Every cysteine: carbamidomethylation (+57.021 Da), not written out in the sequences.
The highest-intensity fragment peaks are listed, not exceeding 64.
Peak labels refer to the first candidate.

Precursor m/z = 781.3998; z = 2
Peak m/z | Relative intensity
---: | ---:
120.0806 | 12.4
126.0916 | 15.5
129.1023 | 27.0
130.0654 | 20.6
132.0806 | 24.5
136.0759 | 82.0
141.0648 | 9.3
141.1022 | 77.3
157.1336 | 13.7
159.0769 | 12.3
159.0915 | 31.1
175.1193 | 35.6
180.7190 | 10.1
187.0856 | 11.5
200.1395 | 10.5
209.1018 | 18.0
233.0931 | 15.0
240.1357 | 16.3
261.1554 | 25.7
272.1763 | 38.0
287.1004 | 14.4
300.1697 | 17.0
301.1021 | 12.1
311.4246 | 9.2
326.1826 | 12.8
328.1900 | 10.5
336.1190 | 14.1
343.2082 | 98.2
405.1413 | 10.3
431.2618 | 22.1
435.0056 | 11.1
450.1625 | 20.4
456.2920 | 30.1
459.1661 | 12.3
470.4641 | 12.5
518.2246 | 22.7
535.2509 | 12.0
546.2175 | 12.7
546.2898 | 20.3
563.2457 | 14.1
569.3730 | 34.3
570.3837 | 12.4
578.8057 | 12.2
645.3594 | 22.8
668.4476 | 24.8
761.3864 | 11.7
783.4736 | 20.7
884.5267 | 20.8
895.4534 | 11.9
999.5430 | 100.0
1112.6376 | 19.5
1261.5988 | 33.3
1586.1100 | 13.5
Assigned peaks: 175.1193 (y1) | 343.2082 (y3) | 456.2920 (y4) | 569.3730 (y5) | 668.4476 (y6) | 783.4736 (y7) | 884.5267 (y8) | 999.5430 (y9) | 1112.6376 (y10) | 336.1190 (b3) | 450.1625 (b4) | 563.2457 (b5) | 326.1826 (y3-NH3) | 546.2175 (b5-NH3) | 535.2509 (a5) | 287.1004 (internal GDN) | 136.0759 (imm(Y))
Top candidate: YGDNIDTDVIIPAR, very strong
Modifications: none
Chemical formula: C68H108N18O24
Theoretical neutral mass: 1560.7784 Da
Error: +4.3 ppm
Share of listed intensity explained: 46%
Cleavages seen: 10 of 13
Precursor neutral mass: 1560.785 Da

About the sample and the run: Experimental condition: organism: Clostridium kluyveri-dominated enrichment culture; material: cell pellet; medium: mineral medium. Digestion: trypsin. The measurements used Q Exactive as the mass spectrometer and HCD for fragmentation.